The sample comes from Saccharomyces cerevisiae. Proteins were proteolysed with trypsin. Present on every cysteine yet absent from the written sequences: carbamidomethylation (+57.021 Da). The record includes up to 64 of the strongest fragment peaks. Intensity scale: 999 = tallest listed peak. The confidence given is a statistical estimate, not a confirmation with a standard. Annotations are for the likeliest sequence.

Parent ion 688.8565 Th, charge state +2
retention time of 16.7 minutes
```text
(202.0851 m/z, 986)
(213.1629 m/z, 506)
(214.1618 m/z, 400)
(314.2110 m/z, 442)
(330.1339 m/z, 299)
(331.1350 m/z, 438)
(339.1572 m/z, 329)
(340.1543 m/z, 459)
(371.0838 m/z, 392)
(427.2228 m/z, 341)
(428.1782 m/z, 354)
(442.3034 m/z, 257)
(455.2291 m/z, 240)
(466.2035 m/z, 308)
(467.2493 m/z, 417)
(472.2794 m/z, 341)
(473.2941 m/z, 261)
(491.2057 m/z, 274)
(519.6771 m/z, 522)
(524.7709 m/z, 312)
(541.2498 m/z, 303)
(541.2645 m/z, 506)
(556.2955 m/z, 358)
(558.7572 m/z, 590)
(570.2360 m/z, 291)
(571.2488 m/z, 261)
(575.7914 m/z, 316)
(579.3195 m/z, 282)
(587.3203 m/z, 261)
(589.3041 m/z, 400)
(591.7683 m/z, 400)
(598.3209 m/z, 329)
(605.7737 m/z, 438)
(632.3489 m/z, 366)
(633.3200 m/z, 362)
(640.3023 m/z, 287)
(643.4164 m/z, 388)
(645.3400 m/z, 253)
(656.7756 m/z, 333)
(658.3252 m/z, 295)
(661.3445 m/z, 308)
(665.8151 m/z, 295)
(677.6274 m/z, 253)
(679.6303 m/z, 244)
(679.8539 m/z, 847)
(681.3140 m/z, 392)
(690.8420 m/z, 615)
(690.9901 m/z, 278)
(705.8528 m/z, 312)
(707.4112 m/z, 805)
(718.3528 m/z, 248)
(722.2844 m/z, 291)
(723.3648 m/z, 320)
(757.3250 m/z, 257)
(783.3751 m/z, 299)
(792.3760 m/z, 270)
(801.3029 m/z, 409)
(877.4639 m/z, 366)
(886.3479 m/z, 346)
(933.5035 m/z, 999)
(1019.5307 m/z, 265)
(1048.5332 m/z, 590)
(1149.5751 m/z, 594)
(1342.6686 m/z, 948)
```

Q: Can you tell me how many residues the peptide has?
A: The peptide is 12 residues long.

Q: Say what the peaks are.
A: 707.41: y(6); 933.50: y(8); 467.25: y(8)(2+); 1048.53: y(9); 524.77: y(9)(2+); 1149.58: y(10); 541.26: b(5); 757.33: b(7); 679.85: parent-H2O(2+); 428.18: internal PESN

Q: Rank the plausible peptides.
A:
#1 NITDPESNIVFK, 0.99

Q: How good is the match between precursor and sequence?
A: From the calculated m/z, 688.8564, an error of +0.1 ppm follows.

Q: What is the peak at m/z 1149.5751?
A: The ion y(10) accounts for m/z 1149.5751: the last 10 residues (TDPESNIVFK), charge 1+.

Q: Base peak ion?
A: The ion y(8) accounts for m/z 933.5035: the last 8 residues (PESNIVFK), charge 1+.

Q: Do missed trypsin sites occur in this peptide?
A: Count: 0.